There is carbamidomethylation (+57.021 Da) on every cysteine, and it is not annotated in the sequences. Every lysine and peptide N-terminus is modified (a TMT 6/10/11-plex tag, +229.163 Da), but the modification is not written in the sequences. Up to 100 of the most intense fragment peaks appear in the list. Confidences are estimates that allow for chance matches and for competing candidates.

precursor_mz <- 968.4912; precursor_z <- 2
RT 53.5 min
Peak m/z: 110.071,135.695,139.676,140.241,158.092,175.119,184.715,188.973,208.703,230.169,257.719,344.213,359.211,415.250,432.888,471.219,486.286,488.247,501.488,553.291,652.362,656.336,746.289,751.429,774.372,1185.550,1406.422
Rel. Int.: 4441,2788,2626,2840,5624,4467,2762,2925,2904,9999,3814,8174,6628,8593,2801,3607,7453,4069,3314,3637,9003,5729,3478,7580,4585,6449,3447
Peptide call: EHGVVPQADNATPSER [probable, 90%]
Modifications: only the fixed ones; Molecular formula: C78[13C]4H131N24[15N]O29; Calculated monoisotopic mass: 1934.9649 Da; Share of listed intensity explained: 52%; Bonds covered: 7 of 15; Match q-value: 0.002; Organism: Homo sapiens; Residues whose order the peaks leave open: H2-G3, P6-D9, N10-T12, P13-E15
Peak annotations:
y1: 175.12
y4: 488.25
y7: 774.37
y11: 1185.55
b1: 359.21
b3: 553.29
b4: 652.36
b5: 751.43
y1-NH3: 158.09
y4-NH3: 471.22
imm(H): 110.07
whole tag: 230.17

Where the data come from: The sample derives from Homo sapiens. Sample conditions: strain: KKU-055; material: biliary tract cancer cells; extract: whole proteome. Proteins were cut into peptides with trypsin. Instrument | Q Exactive.